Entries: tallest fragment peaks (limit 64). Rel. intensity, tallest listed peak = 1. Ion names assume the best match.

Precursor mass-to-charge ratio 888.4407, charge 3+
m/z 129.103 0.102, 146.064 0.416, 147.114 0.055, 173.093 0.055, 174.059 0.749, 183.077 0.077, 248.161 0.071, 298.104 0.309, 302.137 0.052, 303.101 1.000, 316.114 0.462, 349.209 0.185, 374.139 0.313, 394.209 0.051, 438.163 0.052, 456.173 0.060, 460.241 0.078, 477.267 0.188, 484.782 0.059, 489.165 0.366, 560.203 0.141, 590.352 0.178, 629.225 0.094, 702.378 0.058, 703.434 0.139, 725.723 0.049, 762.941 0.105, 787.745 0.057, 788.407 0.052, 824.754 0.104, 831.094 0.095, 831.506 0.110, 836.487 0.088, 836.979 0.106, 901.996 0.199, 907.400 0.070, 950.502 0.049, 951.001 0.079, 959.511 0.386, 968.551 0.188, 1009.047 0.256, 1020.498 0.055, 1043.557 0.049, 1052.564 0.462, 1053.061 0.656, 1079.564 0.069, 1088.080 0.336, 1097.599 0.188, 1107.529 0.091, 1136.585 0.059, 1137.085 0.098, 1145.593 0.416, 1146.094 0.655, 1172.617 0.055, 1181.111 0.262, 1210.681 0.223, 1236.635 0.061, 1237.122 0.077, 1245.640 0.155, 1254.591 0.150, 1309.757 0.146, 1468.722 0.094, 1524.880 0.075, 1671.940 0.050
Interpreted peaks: 303.10 b2 | 174.06 b1 | 1053.06 y18^2 iso1 | 1146.09 y20^2 iso1 | 1052.56 y18^2 | 316.11 int. EAD | 146.06 a1 | 1145.59 y20^2 | 959.51 y16^2 | 489.17 b4 | 1088.08 y19^2 | 374.14 b3 | 298.10 int. EAD-H2O | 1181.11 y21^2 | 1009.05 y17^2 | 1210.68 y10 | 902.00 y15^2 | 968.55 y8 | 1097.60 y9 | 477.27 y4 | 349.21 y3 | 590.35 y5 | 1245.64 y22^2 | 1309.76 y11 | 560.20 b5 | 703.43 y6 | 762.94 y13^2 | 129.10 y1-H2O | 1137.09 y20-NH3^2 | 629.23 b6-H2O | 836.49 y14^2 | 951.00 y16-NH3^2 | 460.24 y4-NH3 | 1237.12 y22-NH3^2 | 1524.88 y13 | 248.16 y2 | 1236.64 y22-H2O^2 | 484.78 y8^2 | 1136.59 y20-H2O^2 | 787.75 y21^3 | 147.11 y1 | 302.14 int. SVD | 1671.94 y14 | 1043.56 y18-H2O^2 | 950.50 y16-H2O^2
Interpretation: [Acetyl]-MEADASVDMFSKVLEHQLLQTTK [0.99]
Modified residues: acetylation on the N-terminus
Chemical formula: C115H187N29O39S2
Theoretical neutral mass: 2662.2982 Da
Error: +0.8 ppm
Share of listed intensity explained: 88%
From protein: Thioredoxin domain-containing protein 9 (TXNDC9, O14530)
Protein positions: 1-23
Neutral mass: 2662.300 Da
Residues the ladder does not order: S11-K12, H16-Q17

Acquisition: The origin of the sample is Homo sapiens. The protein sample was treated with trypsin for digestion. The experiment used HCD for fragmentation.